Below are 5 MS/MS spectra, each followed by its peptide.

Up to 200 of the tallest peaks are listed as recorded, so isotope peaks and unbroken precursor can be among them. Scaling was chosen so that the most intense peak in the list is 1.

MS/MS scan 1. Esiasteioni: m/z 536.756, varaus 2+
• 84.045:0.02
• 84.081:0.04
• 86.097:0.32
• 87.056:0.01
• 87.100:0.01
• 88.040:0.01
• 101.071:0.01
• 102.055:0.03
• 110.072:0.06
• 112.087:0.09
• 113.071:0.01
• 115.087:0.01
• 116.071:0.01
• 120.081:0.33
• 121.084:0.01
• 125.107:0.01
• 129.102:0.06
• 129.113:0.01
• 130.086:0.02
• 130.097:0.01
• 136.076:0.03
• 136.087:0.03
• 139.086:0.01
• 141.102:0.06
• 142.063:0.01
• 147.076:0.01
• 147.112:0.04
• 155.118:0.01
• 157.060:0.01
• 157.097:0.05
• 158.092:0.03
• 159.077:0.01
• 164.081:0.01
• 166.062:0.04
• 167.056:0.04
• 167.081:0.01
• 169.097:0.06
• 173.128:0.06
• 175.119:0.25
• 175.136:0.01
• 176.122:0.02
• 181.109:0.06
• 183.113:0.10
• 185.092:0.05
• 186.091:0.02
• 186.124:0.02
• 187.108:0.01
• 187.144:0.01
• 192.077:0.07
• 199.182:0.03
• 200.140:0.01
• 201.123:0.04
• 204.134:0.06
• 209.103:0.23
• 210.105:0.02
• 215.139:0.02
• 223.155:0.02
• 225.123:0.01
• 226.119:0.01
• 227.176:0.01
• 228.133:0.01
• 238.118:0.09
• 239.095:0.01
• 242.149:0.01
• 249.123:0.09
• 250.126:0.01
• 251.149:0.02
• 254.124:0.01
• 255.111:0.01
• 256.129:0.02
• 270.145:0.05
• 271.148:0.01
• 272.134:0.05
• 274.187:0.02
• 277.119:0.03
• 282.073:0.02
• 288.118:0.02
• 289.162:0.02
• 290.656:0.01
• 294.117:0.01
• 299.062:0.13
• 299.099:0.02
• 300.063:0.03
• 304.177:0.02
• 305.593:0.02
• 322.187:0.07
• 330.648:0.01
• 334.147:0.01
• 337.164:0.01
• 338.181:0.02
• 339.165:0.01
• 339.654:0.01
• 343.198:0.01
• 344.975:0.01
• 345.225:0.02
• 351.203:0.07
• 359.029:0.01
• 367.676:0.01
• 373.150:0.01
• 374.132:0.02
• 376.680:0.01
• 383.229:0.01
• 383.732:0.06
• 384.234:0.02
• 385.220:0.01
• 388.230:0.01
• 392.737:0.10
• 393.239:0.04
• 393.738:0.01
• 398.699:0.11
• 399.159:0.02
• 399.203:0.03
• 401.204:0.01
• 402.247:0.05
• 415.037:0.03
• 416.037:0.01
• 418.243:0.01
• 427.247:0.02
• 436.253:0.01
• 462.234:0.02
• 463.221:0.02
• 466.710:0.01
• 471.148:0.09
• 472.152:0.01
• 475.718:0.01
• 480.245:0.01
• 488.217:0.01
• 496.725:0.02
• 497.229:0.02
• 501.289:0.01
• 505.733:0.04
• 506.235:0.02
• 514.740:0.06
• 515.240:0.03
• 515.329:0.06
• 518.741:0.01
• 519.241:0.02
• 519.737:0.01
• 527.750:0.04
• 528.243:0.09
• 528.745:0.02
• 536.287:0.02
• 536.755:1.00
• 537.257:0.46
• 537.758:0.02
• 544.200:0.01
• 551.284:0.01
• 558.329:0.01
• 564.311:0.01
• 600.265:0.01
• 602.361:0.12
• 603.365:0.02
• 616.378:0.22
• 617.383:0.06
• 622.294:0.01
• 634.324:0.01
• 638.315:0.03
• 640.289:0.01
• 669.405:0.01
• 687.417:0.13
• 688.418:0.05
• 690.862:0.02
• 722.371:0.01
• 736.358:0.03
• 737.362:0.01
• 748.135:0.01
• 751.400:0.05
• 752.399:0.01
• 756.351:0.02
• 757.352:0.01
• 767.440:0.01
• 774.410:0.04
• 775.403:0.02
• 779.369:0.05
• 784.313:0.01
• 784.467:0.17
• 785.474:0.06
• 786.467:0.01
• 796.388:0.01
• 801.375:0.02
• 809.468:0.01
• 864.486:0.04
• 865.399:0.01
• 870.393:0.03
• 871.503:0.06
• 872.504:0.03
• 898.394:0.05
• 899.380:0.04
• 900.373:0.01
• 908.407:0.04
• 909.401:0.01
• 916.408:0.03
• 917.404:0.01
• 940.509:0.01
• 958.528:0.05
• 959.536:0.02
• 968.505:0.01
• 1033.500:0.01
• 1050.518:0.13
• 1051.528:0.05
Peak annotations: y1 = 175.119 | y2 = 289.162 | y3 = 388.230 | y5 = 602.361 | y7 = 774.410 | y8++ = 463.221 | b2 = 299.099 | b4 = 471.148 | b8 = 898.394 | y1-NH3 = 158.092 | y2-NH3 = 272.134 | y8-NH3 = 908.407 | a8 = 870.393 | prec-H2O++ = 527.750 | prec-NH3++ = 528.243 | prec++ = 536.755 | Imm-L/I = 86.097 | Imm-N = 87.056 | Imm-D = 88.040 | Imm-R-NH3 = 112.087 | Imm-F = 120.081 | Imm-R = 129.113 | Imm-L/I M+1 = 87.100 | Imm-F M+1 = 121.084 | y1 M+1 = 176.122 | b4 M+1 = 472.152 | prec-NH3++ M+1 = 528.745 | prec++ M+1 = 537.257 | prec++ M+2 = 537.758 | y5 M+1 = 603.365
Suggested sequence: FEGDTLVNR + a sodium ion in place of a proton (+21.982 Da) (site open)
Confidence in the match: very likely
Neutral mass: 1071.497 Da

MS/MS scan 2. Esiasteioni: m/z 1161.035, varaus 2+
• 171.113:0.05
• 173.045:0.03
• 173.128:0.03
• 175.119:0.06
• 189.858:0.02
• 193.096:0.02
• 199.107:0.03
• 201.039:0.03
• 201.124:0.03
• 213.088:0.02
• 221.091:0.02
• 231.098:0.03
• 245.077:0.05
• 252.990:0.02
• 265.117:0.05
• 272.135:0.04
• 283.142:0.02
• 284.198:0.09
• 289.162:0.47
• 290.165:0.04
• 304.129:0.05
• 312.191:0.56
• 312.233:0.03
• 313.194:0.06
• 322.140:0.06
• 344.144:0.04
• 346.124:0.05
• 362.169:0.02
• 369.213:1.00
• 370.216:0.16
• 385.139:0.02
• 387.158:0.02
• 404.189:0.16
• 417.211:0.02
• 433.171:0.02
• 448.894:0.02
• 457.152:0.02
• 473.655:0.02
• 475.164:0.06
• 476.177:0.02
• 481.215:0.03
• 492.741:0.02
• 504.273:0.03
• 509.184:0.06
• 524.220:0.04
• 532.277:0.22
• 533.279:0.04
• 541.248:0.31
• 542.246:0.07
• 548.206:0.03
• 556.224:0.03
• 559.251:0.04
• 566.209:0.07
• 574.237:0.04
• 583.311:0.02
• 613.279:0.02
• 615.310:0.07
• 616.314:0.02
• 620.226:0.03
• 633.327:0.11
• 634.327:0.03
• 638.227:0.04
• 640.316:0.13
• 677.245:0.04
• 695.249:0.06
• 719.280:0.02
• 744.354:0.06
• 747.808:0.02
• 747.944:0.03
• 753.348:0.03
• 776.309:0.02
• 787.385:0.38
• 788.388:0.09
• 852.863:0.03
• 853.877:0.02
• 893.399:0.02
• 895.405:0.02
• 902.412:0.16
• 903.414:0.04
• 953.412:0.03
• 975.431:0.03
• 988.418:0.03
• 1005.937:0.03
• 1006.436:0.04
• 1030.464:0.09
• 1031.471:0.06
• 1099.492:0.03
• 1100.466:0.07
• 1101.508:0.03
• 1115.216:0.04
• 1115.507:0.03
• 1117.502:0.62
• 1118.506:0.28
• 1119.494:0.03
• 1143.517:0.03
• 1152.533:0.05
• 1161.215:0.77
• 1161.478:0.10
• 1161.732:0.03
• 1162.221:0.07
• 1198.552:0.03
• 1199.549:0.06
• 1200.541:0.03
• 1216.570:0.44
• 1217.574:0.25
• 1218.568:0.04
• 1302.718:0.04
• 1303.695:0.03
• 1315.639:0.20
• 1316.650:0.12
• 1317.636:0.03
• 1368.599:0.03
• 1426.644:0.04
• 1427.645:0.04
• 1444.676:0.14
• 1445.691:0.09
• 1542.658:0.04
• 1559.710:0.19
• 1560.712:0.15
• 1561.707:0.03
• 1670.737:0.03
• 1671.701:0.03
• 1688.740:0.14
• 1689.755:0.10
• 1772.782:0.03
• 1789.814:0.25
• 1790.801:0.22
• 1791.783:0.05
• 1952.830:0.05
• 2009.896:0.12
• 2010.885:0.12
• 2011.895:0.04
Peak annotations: y1 = 175.119 | y2 = 289.162 | y3 = 404.189 | y4 = 541.248 | y5 = 640.316 | y6 = 787.385 | y7 = 902.412 | y8 = 1030.464 | y9 = 1117.502 | y10 = 1216.570 | y11 = 1315.639 | y12 = 1444.676 | y13 = 1559.710 | y14 = 1688.740 | y15 = 1789.814 | y15++ = 895.405 | y17 = 2009.896 | b2 = 199.107 | b3 = 312.191 | b4 = 369.213 | b5 = 532.277 | b6 = 633.327 | y2-NH3 = 272.135 | y3-NH3 = 387.158 | y4-NH3 = 524.220 | y9-H2O = 1099.492 | y9-NH3 = 1100.466 | y10-H2O = 1198.552 | y10-NH3 = 1199.549 | y14-H2O = 1670.737 | y15-NH3 = 1772.782 | b6-H2O = 615.310 | b7-H2O = 744.354 | b9-H2O = 988.418 | a2 = 171.113 | a3 = 284.198 | prec-NH3++ = 1152.533 | int(GY-CO) = 193.096 | int(TE-H2O) = 213.088 | int(GY) = 221.091 | int(TE) = 231.098 | int(ED) = 245.077 | int(YT) = 265.117 | int(GYT-H2O) = 304.129 | int(GYT) = 322.140 | int(DEV) = 344.144 | int(TED) = 346.124 | int(DFV) = 362.169 | int(TEDE) = 475.164 | int(YTED) = 509.184 | y2 M+1 = 290.165 | b3 M+1 = 313.194 | b4 M+1 = 370.216 | b5 M+1 = 533.279 | y4 M+1 = 542.246 | b6-H2O M+1 = 616.314 | b6 M+1 = 634.327 | y6 M+1 = 788.388 | y7 M+1 = 903.414 | y8 M+1 = 1031.471 | y9 M+1 = 1118.506 | y10 M+1 = 1217.574 | y10 M+2 = 1218.568 | y11 M+1 = 1316.650 | y12 M+1 = 1445.691 | y13 M+1 = 1560.712 | y13 M+2 = 1561.707 | y14 M+1 = 1689.755 | y17 M+1 = 2010.885 | y17 M+2 = 2011.895
Suggested sequence: (+27.99)-GILGYTEDEVVSQDFVHDNR
Confidence in the match: very likely
Modified residues: formylation on the N-terminus
Bonds covered: 18 of 19
Neutral mass: 2320.055 Da

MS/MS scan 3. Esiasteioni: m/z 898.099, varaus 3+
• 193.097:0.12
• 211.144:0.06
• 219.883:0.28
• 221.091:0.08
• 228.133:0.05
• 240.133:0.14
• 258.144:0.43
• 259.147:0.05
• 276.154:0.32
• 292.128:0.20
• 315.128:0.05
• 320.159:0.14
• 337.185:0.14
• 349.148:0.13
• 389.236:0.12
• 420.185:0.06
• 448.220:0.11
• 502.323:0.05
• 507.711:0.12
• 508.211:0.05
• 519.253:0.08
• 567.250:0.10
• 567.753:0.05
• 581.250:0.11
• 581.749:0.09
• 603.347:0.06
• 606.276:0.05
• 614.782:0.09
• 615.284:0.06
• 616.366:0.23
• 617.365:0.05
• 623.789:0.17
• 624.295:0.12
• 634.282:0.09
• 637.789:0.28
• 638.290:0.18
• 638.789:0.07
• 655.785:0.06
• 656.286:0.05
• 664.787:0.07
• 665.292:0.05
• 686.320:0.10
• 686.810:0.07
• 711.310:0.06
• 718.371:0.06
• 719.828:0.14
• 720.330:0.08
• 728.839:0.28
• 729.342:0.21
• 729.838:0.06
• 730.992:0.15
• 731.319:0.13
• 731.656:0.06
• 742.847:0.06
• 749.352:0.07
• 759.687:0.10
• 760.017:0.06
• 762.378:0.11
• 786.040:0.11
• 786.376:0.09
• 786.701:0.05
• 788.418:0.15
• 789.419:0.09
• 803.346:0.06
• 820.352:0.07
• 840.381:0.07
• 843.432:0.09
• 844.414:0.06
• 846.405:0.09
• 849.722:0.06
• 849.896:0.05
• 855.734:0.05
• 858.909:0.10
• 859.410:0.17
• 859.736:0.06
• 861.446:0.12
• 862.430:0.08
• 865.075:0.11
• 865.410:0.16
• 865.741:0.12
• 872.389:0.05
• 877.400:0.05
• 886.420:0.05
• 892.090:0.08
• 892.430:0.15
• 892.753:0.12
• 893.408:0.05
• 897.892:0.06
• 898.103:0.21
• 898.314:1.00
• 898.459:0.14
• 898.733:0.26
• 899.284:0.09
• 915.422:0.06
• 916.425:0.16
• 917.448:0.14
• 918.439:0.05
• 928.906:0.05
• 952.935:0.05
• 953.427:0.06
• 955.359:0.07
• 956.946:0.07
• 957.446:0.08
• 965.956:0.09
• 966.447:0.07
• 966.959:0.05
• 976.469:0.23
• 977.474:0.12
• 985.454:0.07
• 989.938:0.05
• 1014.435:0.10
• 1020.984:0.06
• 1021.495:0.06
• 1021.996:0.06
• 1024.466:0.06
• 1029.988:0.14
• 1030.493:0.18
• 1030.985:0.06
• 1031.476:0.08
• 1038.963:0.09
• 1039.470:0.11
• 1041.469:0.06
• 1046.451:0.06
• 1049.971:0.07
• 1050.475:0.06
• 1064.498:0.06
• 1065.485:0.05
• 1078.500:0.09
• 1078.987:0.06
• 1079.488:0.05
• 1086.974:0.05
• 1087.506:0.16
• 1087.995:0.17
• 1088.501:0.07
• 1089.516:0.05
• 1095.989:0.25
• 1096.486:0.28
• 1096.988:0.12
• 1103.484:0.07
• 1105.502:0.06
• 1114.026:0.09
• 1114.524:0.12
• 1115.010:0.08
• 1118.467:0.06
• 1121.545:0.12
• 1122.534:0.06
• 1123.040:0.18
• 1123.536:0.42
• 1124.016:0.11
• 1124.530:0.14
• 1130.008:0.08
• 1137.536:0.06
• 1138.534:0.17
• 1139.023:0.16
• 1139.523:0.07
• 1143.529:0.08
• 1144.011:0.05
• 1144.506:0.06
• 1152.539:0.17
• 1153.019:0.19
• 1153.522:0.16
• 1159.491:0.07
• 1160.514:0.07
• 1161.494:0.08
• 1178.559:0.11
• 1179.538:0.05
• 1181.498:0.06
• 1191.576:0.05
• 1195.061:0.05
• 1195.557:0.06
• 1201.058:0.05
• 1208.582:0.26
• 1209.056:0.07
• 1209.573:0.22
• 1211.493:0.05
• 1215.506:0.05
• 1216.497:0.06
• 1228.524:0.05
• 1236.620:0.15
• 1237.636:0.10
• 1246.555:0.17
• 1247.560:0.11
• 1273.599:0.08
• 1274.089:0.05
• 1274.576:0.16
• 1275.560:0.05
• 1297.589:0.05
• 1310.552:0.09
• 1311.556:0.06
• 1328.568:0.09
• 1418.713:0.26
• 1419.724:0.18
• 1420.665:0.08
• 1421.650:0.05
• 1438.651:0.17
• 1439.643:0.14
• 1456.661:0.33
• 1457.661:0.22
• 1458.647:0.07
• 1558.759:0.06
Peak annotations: y2 = 276.154 | y3 = 389.236 | y4 = 502.323 | y5 = 616.366 | y7 = 788.418 | y8 = 917.448 | y10 = 1121.545 | y11 = 1208.582 | y13 = 1418.713 | y16++ = 916.425 | y17++ = 965.956 | y18++ = 1029.988 | y19++ = 1087.506 | y20++ = 1123.040 | y23+++ = 865.075 | b3 = 320.159 | b4 = 448.220 | b5 = 519.253 | b6 = 634.282 | b7 = 762.378 | b8 = 861.446 | b9 = 1014.435 | b9++ = 507.711 | b10 = 1161.494 | b10++ = 581.250 | b11 = 1274.576 | b11++ = 637.789 | b12++ = 686.320 | b13++ = 742.847 | b17++ = 952.935 | b19++ = 1038.963 | b20++ = 1095.989 | b21++ = 1152.539 | b22++ = 1209.056 | b23++ = 1273.599 | y2-H2O = 258.144 | y17-H2O++ = 956.946 | y18-H2O++ = 1020.984 | y19-H2O++ = 1078.500 | y19-NH3++ = 1078.987 | y20-H2O++ = 1114.026 | y21-NH3++ = 1178.559 | b8-H2O = 843.432 | b8-NH3 = 844.414 | b20-H2O++ = 1086.974 | b21-H2O++ = 1143.529 | b21-NH3++ = 1144.011 | prec-H2O+++ = 892.090 | prec-NH3+++ = 892.430 | prec+++ = 898.103 | int(GY-CO) = 193.097 | int(IP) = 211.144 | int(GY) = 221.091 | int(NL) = 228.133 | int(YQ) = 292.128 | int(QAD) = 315.128 | int(GYQ) = 349.148 | int(GYQA) = 420.185 | y2-H2O M+1 = 259.147 | b9++ M+1 = 508.211 | b10++ M+1 = 581.749 | y5 M+1 = 617.365 | b11++ M+1 = 638.290 | b11++ M+2 = 638.789 | y7 M+1 = 789.419 | y23+++ M+1 = 865.410 | y23+++ M+2 = 865.741 | y17-H2O++ M+1 = 957.446 | y18++ M+1 = 1030.493 | b19++ M+1 = 1039.470 | y19-NH3++ M+1 = 1079.488 | b20++ M+1 = 1096.486 | b20++ M+2 = 1096.988 | y20-H2O++ M+1 = 1114.524 | y20++ M+1 = 1123.536 | b21-NH3++ M+1 = 1144.506 | y13 M+1 = 1419.724
Suggested sequence: VGYQADKVDFIPISGFEGDNLIEK with a calcium ion in place of two protons (+37.947 Da); the site is not settled
Confidence in the match: very likely
Neutral mass: 2691.275 Da

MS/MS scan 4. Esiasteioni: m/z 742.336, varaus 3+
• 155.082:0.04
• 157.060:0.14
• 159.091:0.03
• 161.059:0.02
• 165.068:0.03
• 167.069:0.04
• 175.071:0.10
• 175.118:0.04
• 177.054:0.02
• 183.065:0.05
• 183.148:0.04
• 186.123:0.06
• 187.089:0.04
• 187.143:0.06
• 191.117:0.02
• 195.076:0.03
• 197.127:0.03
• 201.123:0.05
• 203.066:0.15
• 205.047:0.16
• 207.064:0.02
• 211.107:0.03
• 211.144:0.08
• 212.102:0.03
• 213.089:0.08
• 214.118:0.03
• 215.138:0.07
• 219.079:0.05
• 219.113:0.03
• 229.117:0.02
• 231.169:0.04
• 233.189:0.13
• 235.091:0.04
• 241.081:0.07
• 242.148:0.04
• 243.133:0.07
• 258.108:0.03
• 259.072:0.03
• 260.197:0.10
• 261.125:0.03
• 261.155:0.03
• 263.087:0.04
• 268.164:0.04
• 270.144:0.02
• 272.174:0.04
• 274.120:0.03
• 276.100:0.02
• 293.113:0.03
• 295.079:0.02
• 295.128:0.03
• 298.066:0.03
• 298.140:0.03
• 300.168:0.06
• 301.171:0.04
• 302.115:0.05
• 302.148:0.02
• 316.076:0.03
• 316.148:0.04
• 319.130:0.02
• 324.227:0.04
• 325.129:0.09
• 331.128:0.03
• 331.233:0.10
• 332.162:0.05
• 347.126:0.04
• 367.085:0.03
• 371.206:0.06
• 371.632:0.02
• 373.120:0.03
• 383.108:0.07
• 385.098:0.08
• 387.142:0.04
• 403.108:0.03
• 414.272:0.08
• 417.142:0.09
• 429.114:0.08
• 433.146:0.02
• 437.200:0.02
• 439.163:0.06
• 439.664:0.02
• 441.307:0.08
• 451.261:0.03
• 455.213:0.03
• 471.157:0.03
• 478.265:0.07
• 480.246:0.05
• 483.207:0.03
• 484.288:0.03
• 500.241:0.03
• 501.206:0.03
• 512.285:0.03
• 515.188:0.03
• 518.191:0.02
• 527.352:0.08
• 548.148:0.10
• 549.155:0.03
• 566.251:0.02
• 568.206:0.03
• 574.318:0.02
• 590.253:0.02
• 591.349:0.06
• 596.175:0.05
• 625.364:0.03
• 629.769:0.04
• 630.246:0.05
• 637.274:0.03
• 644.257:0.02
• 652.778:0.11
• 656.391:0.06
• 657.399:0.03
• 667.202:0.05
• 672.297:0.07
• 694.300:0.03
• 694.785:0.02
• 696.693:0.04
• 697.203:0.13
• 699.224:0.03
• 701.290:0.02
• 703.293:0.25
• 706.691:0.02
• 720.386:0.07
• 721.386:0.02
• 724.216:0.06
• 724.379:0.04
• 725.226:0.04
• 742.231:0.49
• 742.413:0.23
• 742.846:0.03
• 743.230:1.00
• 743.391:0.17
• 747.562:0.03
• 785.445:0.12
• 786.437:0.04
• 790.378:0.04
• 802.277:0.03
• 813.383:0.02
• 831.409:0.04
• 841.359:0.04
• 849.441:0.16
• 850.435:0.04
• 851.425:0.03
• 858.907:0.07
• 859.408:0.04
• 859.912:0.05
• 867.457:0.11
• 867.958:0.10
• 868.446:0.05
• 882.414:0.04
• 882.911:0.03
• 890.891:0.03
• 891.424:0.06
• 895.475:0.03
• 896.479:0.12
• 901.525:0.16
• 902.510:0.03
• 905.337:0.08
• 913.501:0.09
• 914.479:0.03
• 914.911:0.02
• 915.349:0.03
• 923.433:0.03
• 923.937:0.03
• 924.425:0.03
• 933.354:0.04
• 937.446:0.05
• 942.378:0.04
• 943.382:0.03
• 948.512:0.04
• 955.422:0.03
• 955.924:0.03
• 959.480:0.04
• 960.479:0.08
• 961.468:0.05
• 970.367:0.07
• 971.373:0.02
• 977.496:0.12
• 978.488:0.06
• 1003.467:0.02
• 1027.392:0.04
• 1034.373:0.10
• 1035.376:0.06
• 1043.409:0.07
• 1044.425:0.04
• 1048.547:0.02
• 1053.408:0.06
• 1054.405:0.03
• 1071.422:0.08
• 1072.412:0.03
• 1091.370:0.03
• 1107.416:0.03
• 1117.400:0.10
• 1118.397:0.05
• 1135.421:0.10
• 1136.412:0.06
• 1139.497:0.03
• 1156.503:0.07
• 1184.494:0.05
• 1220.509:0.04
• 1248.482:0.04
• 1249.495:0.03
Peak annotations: y2 = 260.197 | y3 = 331.233 | y4 = 478.265 | y5 = 591.349 | y6 = 720.386 | y7 = 849.441 | y8 = 977.496 | y14++ = 890.891 | y15++ = 955.422 | b2 = 203.066 | b3 = 316.148 | b8 = 1034.373 | b9 = 1135.421 | b10 = 1248.482 | y4-CH4SO = 414.272 | y5-CH4SO = 527.352 | y5-NH3 = 574.318 | y8-CH4SO = 913.501 | y8-H2O = 959.480 | y8-NH3 = 960.479 | y8-H2O++ = 480.246 | y16-NH3++ = 1003.467 | b3-H2O = 298.140 | b9-H2O = 1117.400 | a2 = 175.071 | int(LM(+15.99)A) = 332.162 | y6 M+1 = 721.386 | y15++ M+1 = 955.924 | b8 M+1 = 1035.376 | b9-H2O M+1 = 1118.397 | b10 M+1 = 1249.495
Suggested sequence: SDLEMQYETLQEELM(+15.99)ALK plus a potassium ion in place of a proton (+37.956 Da), site not determined
Confidence in the match: very likely
Neutral mass: 2223.986 Da

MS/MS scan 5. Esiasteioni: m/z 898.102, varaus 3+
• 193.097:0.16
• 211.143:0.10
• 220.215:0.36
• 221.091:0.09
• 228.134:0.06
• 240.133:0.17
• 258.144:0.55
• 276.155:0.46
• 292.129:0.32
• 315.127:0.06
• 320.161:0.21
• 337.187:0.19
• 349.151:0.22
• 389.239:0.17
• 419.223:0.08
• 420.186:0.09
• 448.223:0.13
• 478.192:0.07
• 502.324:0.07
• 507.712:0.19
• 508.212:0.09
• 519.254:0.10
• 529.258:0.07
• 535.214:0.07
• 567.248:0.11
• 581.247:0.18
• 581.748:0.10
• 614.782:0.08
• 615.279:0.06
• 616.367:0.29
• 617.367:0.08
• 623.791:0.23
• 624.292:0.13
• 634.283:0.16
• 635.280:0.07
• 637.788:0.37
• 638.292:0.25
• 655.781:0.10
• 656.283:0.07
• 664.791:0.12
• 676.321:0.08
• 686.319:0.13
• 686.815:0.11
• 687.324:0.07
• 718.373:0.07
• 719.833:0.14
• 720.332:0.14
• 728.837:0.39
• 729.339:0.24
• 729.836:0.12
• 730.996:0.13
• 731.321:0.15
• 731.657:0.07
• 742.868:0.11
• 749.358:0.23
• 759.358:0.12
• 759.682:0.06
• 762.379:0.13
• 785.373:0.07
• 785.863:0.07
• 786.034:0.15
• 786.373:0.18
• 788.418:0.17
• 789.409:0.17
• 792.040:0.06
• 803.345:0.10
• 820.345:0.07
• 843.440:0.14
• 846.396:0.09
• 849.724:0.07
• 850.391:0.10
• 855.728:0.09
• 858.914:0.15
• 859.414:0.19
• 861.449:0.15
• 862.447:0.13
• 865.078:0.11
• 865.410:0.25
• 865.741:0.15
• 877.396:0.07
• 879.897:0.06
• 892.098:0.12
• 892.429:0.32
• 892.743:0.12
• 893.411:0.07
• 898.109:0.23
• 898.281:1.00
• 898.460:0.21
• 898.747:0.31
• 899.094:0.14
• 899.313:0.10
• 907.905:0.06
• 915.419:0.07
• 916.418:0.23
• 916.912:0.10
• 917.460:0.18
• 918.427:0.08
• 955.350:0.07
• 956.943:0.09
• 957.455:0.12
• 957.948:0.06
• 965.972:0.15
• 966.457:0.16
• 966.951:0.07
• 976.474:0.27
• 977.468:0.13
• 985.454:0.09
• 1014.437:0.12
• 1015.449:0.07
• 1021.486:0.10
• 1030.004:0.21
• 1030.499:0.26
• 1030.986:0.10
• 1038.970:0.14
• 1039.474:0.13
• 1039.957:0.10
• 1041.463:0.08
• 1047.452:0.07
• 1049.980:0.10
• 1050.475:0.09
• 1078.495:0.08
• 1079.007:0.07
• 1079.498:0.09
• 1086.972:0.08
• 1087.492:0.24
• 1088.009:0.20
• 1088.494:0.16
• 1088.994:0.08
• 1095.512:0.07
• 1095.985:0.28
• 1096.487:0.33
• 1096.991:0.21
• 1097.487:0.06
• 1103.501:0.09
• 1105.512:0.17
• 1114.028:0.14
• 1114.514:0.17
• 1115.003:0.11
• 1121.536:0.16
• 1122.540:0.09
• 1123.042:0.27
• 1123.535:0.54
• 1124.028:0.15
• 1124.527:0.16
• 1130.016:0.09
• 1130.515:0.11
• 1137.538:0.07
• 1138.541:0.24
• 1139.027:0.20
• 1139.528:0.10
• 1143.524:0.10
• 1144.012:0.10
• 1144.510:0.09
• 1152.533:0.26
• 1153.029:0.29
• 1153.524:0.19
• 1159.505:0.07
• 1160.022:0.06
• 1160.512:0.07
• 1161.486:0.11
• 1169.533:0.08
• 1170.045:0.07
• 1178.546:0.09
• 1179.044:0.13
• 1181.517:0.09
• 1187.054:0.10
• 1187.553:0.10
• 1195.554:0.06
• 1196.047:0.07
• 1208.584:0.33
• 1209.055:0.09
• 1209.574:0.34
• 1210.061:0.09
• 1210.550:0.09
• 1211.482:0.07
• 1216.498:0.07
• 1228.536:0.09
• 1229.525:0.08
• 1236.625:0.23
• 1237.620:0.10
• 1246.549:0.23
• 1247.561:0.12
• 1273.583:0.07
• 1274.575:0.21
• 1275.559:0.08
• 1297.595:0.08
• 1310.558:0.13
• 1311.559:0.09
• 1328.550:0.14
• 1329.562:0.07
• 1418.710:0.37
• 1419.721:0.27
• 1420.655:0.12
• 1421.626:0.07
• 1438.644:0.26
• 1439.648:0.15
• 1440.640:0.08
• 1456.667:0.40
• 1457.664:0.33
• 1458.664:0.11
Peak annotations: y2 = 276.155 | y3 = 389.239 | y4 = 502.324 | y5 = 616.367 | y7 = 788.418 | y8 = 917.460 | y10 = 1121.536 | y11 = 1208.584 | y13 = 1418.710 | y16++ = 916.418 | y17++ = 965.972 | y18++ = 1030.004 | y20++ = 1123.042 | y21++ = 1187.054 | y23+++ = 865.078 | b3 = 320.161 | b4 = 448.223 | b5 = 519.254 | b6 = 634.283 | b7 = 762.379 | b8 = 861.449 | b9 = 1014.437 | b9++ = 507.712 | b10 = 1161.486 | b10++ = 581.247 | b11 = 1274.575 | b11++ = 637.788 | b12++ = 686.319 | b13++ = 742.868 | b19++ = 1038.970 | b20++ = 1095.985 | b21++ = 1152.533 | b22++ = 1209.055 | b23++ = 1273.583 | y2-H2O = 258.144 | y16-NH3++ = 907.905 | y17-H2O++ = 956.943 | y18-NH3++ = 1021.486 | y20-H2O++ = 1114.028 | y20-NH3++ = 1114.514 | y21-NH3++ = 1178.546 | b8-H2O = 843.440 | b16-NH3++ = 879.897 | b20-H2O++ = 1086.972 | b20-NH3++ = 1087.492 | b21-H2O++ = 1143.524 | prec-H2O+++ = 892.098 | prec-NH3+++ = 892.429 | int(GY-CO) = 193.097 | int(IP) = 211.143 | int(GY) = 221.091 | int(NL) = 228.134 | int(YQ) = 292.129 | int(QAD) = 315.127 | int(GYQ) = 349.151 | int(GYQA) = 420.186 | int(YQAD) = 478.192 | b9++ M+1 = 508.212 | b10++ M+1 = 581.748 | y5 M+1 = 617.367 | b6 M+1 = 635.280 | b11++ M+1 = 638.292 | b12++ M+1 = 686.815 | b8 M+1 = 862.447 | y23+++ M+1 = 865.410 | y23+++ M+2 = 865.741 | y16++ M+1 = 916.912 | b9 M+1 = 1015.449 | y18++ M+1 = 1030.499 | b19++ M+1 = 1039.474 | b20++ M+1 = 1096.487 | b20++ M+2 = 1096.991 | b20++ M+3 = 1097.487 | y10 M+1 = 1122.540 | y20++ M+1 = 1123.535 | y20++ M+2 = 1124.028 | y20++ M+3 = 1124.527 | b21++ M+1 = 1153.029 | b21++ M+2 = 1153.524 | y21-NH3++ M+1 = 1179.044 | y21++ M+1 = 1187.553 | y13 M+1 = 1419.721
Suggested sequence: VGYQADKVDFIPISGFEGDNLIEK with a potassium ion in place of a proton (+37.956 Da); the site is not settled
Confidence in the match: very likely
Neutral mass: 2691.284 Da

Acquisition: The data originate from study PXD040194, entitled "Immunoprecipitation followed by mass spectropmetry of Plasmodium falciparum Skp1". The sample was prepared from Plasmodium falciparum 3D7. Proteins were subjected to digestion with trypsin. Measured on Q Exactive HF (HCD).